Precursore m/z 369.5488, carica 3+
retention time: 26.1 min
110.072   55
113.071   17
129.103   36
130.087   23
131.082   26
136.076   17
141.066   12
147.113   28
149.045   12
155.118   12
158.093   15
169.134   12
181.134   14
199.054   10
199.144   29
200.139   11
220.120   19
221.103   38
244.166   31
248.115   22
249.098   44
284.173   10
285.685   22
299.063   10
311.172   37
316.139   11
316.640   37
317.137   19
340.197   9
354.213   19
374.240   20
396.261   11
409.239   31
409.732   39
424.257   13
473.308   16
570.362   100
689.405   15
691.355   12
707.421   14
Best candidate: [Carbamidomethyl]-TIQHPVNIK, probability 70%
Observed mass: 1105.625 Da
Labelled peaks: {"y5": 570.362, "immonium H": 110.072, "y7-17^2+": 409.732, "PVN internal": 311.172, "y1-18": 129.103, "a2": 244.166, "y1": 147.113, "a1": 131.082, "y1-17": 130.087, "y5^2+": 285.685, "y3": 374.240, "y6^2+": 354.213, "y4": 473.308, "y6": 707.421, "PVNI internal": 424.257}

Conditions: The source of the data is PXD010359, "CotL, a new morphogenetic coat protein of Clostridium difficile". Sample origin: Clostridioides difficile 630. Experimental condition: strain: 630; material: spores; extract: total spore proteins, urea 8 M. Proteins were digested with trypsin. Spectra from Q Exactive HF, fragmentation method HCD.